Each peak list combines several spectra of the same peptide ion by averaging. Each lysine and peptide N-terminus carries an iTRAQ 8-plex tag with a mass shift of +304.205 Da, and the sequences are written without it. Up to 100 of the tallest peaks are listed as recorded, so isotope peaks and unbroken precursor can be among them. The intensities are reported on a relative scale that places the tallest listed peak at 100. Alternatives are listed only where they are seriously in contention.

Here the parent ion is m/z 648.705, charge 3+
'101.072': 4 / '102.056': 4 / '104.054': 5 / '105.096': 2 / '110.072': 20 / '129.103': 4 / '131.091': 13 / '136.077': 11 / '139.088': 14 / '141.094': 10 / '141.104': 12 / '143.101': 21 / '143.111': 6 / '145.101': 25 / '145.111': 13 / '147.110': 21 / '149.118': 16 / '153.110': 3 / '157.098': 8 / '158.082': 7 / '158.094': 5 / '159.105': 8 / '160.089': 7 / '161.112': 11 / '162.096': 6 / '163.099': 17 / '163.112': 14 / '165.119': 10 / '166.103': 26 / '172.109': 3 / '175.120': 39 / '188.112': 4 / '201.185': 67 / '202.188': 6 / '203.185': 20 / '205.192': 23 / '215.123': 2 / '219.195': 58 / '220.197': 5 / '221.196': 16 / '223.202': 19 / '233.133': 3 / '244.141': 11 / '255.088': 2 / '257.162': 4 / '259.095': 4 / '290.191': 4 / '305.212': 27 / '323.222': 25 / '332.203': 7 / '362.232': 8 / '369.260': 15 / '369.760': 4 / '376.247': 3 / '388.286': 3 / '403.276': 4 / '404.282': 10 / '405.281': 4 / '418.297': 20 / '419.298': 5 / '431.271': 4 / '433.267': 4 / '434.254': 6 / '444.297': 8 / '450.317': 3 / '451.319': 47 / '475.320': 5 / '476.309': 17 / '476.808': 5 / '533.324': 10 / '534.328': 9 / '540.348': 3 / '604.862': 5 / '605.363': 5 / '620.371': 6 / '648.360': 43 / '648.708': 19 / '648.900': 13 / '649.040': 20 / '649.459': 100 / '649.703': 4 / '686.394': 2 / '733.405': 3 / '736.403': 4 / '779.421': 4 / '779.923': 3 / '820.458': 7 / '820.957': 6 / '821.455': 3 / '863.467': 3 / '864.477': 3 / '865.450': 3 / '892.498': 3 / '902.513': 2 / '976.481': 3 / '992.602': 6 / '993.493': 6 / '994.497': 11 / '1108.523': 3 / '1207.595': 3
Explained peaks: 101.072 is immonium Q; 102.056 is immonium E; 136.077 is immonium Y; 158.094 is y1-NH3; 175.120 is y1; 257.162 is y2-NH3; 305.212 is cleaved tag; 369.260 is b1++; 369.760 is b1++ iso1; 444.297 is y4; 476.309 is b3++; 476.808 is b3++ iso1; 540.348 is b4++; 604.862 is b5++; 605.363 is b5++ iso1; 648.708 is precursor+++; 649.040 is precursor+++ iso1; 686.394 is b6++; 736.403 is y6; 779.421 is b8++; 779.923 is b8++ iso1; 865.450 is y7; 976.481 is y8-NH3; 993.493 is y8; 1108.523 is y9; 1207.595 is y10
Proposed peptide: KVDQEYEGIVR
Certainty: high
Modifications: only the fixed ones
Formula: C72[13C]14H142N22[15N]2O26
Intensity explained: 20%
Bonds covered: 9 of 10

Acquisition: Organism: Escherichia coli. Spectra were acquired by HCD fragmentation.